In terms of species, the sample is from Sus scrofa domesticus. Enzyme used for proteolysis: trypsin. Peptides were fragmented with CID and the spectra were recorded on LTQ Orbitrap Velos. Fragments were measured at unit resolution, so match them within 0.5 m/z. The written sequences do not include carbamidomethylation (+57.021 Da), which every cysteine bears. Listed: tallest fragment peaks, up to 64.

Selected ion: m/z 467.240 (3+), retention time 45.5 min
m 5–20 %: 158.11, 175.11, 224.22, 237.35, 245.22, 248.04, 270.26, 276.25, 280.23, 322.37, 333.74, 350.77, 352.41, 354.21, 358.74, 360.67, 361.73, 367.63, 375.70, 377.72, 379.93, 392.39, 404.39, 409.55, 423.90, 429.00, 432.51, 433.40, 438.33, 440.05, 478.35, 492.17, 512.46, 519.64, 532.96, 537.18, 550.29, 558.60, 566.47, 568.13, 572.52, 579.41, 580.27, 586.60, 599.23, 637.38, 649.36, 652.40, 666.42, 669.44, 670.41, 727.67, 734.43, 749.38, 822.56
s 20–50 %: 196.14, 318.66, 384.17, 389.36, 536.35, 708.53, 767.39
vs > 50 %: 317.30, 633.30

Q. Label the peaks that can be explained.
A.
* 175.11 = y(1)
* 276.25 = y(2)
* 389.36 = y(3)
* 536.35 = y(4)
* 633.30 = y(5)
* 317.30 = y(5)++
* 734.43 = y(6)
* 367.63 = y(6)++
* 432.51 = y(7)++
* 579.41 = y(9)++
* 666.42 = b(5)
* 333.74 = b(5)++
* 767.39 = b(6)
* 384.17 = b(6)++
* 158.11 = y(1)-NH3
* 749.38 = b(6)-H2O

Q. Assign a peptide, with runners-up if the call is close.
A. KNM(+15.99)FETPFLTR (confident, 99%)

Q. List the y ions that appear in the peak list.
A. y1, y2, y3, y4, y5, y6, y7 and y9.

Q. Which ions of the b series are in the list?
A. b5 and b6.